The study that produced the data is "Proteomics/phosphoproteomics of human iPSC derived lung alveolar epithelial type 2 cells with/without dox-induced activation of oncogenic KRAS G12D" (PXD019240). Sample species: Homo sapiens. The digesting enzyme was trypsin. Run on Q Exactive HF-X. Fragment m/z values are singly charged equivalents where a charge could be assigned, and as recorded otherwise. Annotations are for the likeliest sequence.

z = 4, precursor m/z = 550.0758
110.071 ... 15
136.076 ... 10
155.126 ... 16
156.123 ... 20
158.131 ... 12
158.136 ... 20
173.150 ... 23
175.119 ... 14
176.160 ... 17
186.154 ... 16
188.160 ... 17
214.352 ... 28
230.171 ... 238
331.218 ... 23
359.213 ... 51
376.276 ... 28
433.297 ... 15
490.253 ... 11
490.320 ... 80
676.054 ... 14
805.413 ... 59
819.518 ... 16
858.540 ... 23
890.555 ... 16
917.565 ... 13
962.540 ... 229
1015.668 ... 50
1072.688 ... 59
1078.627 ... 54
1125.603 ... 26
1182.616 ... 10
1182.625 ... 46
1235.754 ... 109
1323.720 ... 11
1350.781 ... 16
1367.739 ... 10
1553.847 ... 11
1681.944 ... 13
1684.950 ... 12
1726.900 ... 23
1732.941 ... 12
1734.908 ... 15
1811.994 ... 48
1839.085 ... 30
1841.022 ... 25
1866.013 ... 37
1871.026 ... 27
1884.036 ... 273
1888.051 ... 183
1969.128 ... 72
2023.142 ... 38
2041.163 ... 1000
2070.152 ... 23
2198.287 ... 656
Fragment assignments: 136.076: immonium Y | 230.171: tag ion | 331.218: a1 | 359.213: b1 | 376.276: y1 | 433.297: y2 | 490.253: b2 | 490.320: y3 | 819.518: a3 | 962.540: b4 | 1015.668: y6 | 1072.688: y7 | 1125.603: b5 | 1182.625: b6 | 1235.754: y8 | 1350.781: y9 | 1839.085: y11
Putative peptide: [TMT6plex]-EMK[TMT6plex]DYGPAK[TMT6plex]GGK[TMT6plex]
Confidence: 99%
Modifications: a TMT 6/10/11-plex tag on the N-terminus, a TMT 6/10/11-plex tag on K3, a TMT 6/10/11-plex tag on K9 and a TMT 6/10/11-plex tag on K12 | Elemental formula: C87[13C]16H169N19[15N]4O26S | Monoisotopic mass: 2196.2748 Da | Error: -0.3 ppm | Protein match: High mobility group protein B3 (HMGB3, O15347) | Position in protein: 74-85 | Taxon: Homo sapiens | Neutral mass: 2196.274 Da